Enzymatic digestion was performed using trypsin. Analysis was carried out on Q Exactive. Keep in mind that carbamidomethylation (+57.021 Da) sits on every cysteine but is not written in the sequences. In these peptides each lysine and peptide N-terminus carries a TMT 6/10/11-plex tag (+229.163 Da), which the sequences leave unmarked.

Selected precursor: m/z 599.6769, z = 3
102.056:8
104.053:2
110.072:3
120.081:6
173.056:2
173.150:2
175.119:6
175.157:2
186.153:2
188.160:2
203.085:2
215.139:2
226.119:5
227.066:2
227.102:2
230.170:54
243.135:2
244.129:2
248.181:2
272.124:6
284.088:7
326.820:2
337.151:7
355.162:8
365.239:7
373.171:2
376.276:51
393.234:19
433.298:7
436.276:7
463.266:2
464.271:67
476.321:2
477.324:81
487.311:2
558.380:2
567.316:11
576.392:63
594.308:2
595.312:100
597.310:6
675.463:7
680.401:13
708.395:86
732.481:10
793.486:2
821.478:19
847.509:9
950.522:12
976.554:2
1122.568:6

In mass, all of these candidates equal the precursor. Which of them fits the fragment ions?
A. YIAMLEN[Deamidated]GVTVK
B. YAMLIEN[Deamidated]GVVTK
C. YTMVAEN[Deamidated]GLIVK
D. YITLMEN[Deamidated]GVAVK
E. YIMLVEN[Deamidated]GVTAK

It's B: YAMLIEN[Deamidated]GVVTK. Count the b and y ions that match: 11 for A, 14 for B, 2 for C, 2 for D and 2 for E.

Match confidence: 0.99
Ions assigned: immonium E 102.056, immonium M 104.053, internal N[Deamidated]G 173.056, internal AM 203.085, internal IE-CO 215.139, cleaved tag 230.170, internal IE 243.135, internal N[Deamidated]GV 272.124, a1 365.239, y1 376.276, b1 393.234, a2 436.276, b2 464.271, y2 477.324, y3-H2O 558.380, a3 567.316, y3 576.392, b3 595.312, y4 675.463, a4 680.401, b4 708.395, y5 732.481, a5 793.486, b5 821.478, y6 847.509, b6 950.522, y7 976.554, b8 1122.568